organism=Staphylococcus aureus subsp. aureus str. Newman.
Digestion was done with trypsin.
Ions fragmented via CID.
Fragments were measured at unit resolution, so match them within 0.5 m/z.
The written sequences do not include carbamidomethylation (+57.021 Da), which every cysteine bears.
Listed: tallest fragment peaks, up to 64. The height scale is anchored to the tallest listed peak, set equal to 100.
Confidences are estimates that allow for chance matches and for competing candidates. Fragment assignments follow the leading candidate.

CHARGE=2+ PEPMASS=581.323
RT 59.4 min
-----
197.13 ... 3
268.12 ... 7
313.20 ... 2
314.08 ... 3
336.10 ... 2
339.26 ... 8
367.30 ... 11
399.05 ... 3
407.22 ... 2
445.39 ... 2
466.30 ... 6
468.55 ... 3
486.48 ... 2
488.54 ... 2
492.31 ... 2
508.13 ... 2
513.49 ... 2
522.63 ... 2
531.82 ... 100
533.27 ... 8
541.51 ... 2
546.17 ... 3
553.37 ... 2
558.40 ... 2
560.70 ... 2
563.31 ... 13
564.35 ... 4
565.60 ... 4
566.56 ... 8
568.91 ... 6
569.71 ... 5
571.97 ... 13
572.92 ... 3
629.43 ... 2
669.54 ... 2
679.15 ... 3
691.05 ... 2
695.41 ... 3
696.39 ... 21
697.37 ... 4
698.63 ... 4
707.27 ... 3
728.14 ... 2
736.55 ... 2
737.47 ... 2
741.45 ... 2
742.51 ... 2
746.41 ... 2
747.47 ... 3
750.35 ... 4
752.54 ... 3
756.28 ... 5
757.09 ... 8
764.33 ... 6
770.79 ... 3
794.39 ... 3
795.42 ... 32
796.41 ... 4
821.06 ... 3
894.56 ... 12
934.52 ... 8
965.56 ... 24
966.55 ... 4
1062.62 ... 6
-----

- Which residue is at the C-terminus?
  The residue is lysine (K).

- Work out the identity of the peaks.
  b2 (197.13); b3 (268.12); y3 (313.20); a4 (339.26); b4 (367.30); b5 (466.30); y10²⁺ (531.82); y5 (533.27); b6 (629.43); y6 (696.39); y6 iso1 (697.37); y7 (795.42); y7 iso1 (796.41); y8 (894.56); y9 (965.56); y9 iso1 (966.55); y10 (1062.62)

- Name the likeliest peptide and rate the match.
  1. VPAVVYGYGTK[+8.0142] | 99%

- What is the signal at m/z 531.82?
  m/z 531.82 is labelled y10²⁺, which refers to the last 10 residues (PAVVYGYGTK), charge 2+.

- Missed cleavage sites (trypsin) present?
  Missed cleavages: none.

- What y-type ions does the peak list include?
  y3, y5, y6, y7, y8, y9 and y10.

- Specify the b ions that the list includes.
  b2, b3, b4, b5 and b6.